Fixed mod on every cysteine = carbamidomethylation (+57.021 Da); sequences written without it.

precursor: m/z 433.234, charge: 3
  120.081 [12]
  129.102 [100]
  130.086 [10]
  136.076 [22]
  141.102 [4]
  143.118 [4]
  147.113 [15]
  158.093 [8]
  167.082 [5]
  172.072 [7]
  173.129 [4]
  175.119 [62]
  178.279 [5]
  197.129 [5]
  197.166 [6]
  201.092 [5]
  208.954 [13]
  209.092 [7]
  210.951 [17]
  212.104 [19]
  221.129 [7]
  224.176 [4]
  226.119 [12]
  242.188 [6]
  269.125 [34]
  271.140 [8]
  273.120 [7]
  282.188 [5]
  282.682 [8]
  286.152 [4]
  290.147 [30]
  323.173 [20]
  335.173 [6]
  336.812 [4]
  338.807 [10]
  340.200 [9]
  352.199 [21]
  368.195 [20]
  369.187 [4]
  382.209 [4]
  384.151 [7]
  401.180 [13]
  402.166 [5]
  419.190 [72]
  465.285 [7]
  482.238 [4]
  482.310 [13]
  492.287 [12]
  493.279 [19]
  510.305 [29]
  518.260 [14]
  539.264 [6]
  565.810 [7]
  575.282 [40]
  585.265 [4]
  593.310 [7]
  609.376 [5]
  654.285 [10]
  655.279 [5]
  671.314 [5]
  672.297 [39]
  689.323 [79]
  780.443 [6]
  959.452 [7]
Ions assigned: 158.093 y1-NH3; 172.072 internal-NG; 175.119 y1; 201.092 y3-H2O^2; 212.104 internal-PN; 224.176 b2-H2O; 242.188 b2; 269.125 internal-PNG; 271.140 internal-NGV; 273.120 y2-NH3; 290.147 y2; 368.195 internal-PNGV; 382.209 b8-NH3^2; 401.180 y3-H2O; 402.166 y3-NH3; 419.190 y3; 482.238 internal-PNGVN; 482.310 a5; 493.279 b5-NH3; 510.305 b5; 518.260 y4; 575.282 y5; 609.376 b6; 671.314 y6-H2O; 672.297 y6-NH3; 689.323 y6; 780.443 b8; 959.452 y9
Top candidate: KIPNGVNGVEDR
Chance of being right: 0.99
Mods: none
Chemical formula: C54H92N18O19
Backbone bonds with an ion: 9 of 11
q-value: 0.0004

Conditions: The sample: organism: Meandrina meandrites; material: coral nubbin (tissue with skeleton). Proteins were subjected to digestion with trypsin. Instrument | Orbitrap Fusion Lumos.